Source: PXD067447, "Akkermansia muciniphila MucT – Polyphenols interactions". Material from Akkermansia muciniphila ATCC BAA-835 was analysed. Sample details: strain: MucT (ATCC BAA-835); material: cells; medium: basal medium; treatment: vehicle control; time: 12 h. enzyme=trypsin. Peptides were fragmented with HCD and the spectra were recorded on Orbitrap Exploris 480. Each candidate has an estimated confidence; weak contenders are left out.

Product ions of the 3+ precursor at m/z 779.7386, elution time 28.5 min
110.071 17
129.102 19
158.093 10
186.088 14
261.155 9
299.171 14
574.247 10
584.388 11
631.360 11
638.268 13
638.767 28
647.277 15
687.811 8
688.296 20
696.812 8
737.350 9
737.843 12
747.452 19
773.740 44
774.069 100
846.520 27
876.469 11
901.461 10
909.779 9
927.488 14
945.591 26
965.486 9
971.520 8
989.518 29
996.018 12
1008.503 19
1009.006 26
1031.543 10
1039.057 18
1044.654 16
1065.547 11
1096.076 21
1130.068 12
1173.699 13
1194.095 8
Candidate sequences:
- QFAHDLDEAHEVVVYAKLPR (90%)
Formula: C106H161N29O31
Precursor error: +1.1 ppm
Share of listed intensity explained: 66%
Backbone bonds with an ion: 9 of 19
Species: Akkermansia muciniphila
Observed mass: 2336.194 Da
Matched peaks:
110.071 → immonium H
158.093 → y1-NH3
574.247 → b10-NH3^2
584.388 → y5
638.268 → b11-H2O^2
638.767 → b11-NH3^2
647.277 → b11^2
687.811 → b12-H2O^2
688.296 → b12-NH3^2
696.812 → b12^2
737.350 → b13-H2O^2
737.843 → b13-NH3^2
747.452 → y6
773.740 → precursor-H2O^3
774.069 → precursor-NH3^3
846.520 → y7
927.488 → y16^2
945.591 → y8
996.018 → y17^2
1031.543 → y18^2
1044.654 → y9
1096.076 → y19-H2O^2
1173.699 → y10